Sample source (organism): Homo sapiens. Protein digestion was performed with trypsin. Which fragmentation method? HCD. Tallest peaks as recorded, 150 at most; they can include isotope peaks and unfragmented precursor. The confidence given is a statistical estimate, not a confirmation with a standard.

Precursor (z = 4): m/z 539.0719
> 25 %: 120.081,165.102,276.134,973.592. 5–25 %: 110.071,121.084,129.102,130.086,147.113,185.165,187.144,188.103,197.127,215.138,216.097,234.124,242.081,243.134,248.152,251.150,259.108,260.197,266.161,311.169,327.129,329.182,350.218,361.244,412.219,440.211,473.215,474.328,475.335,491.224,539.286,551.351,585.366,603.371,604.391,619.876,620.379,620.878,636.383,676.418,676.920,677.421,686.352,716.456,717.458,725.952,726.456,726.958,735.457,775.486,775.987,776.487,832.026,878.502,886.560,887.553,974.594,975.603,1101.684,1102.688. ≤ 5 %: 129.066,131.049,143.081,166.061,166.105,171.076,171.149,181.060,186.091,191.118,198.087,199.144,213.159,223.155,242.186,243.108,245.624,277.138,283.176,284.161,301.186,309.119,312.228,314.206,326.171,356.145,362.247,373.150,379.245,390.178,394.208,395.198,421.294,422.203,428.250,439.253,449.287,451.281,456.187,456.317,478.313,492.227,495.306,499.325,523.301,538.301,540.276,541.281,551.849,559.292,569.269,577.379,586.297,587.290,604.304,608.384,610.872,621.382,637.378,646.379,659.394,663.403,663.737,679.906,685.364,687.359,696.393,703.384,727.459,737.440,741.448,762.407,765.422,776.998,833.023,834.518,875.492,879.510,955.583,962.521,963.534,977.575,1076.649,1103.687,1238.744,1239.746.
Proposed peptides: {"FQNTLVVLHKSGLLEITLK": "99%"}
Modified residues: none
Theoretical neutral mass: 2152.2620 Da
Backbone bonds with an ion: 16 of 18
Protein: CLOCK-interacting pacemaker (CIPC, Q9C0C6)
Order taken from the database: F1-Q2, G12-L13
Fragment annotation: 110.071 -> Imm-H | 120.081 -> Imm-F | 121.084 -> Imm-F 13C | 129.102 -> y1-H2O+ | 130.086 -> y1-NH3+ | 147.113 -> y1+ | 171.149 -> internal VV-CO | 185.165 -> internal LV-CO | 187.144 -> internal TL-CO | 188.103 -> internal NT-CO | 197.127 -> internal TL-H2O | 198.087 -> internal NT-H2O | 199.144 -> internal VV | 213.159 -> internal LV | 215.138 -> internal TL | 216.097 -> internal NT | 223.155 -> internal LH-CO | 242.186 -> y2-H2O+ | 243.108 -> internal QN | 243.134 -> internal LE | 251.150 -> internal LH | 259.108 -> b2-NH3+ | 260.197 -> y2+ | 266.161 -> internal HK | 276.134 -> b2+ | 277.138 -> b2+ 13C | 311.169 -> internal NTL-H2O | 312.228 -> internal LVV | 314.206 -> internal TLV | 329.182 -> internal NTL | 350.218 -> y6-NH3++ | 361.244 -> y3+ | 362.247 -> y3+ 13C | 373.150 -> b3-NH3+ | 379.245 -> internal LHK | 390.178 -> b3+ | 428.250 -> internal NTLV | 449.287 -> internal VVLH | 451.281 -> y12+++ | 456.317 -> y4-H2O+ | 473.215 -> b4-H2O+ | 474.328 -> y4+ | 475.335 -> y4+ 13C | 478.313 -> internal VLHK | 491.224 -> b4+ | 492.227 -> b4+ 13C | 551.351 -> y10++ | 551.849 -> y10++ 13C | 585.366 -> y5-H2O+ | 586.297 -> b5-H2O+ | 603.371 -> y5+ | 604.304 -> b5+ | 610.872 -> y11-H2O++ | 619.876 -> y11++ | 620.379 -> y11++ 13C | 620.878 -> y11++ 13C2 | 621.382 -> y11++ 13C3 | 676.418 -> y12++ | 676.920 -> y12++ 13C | 677.421 -> y12++ 13C2 | 685.364 -> b6-H2O+ | 686.352 -> b6-NH3+ | 687.359 -> b6-NH3+ 13C | 716.456 -> y6+ | 717.458 -> y6+ 13C | 725.952 -> y13++ | 726.456 -> y13++ 13C | 726.958 -> y13++ 13C2 | 727.459 -> y13++ 13C3 | 775.486 -> y14++ | 775.987 -> y14++ 13C | 776.487 -> y14++ 13C2 | 832.026 -> y15++ | 886.560 -> y8+ | 955.583 -> y9-H2O+ | 973.592 -> y9+ | 974.594 -> y9+ 13C | 975.603 -> y9+ 13C2 | 1101.684 -> y10+ | 1102.688 -> y10+ 13C | 1103.687 -> y10+ 13C2 | 1238.744 -> y11+ | 1239.746 -> y11+ 13C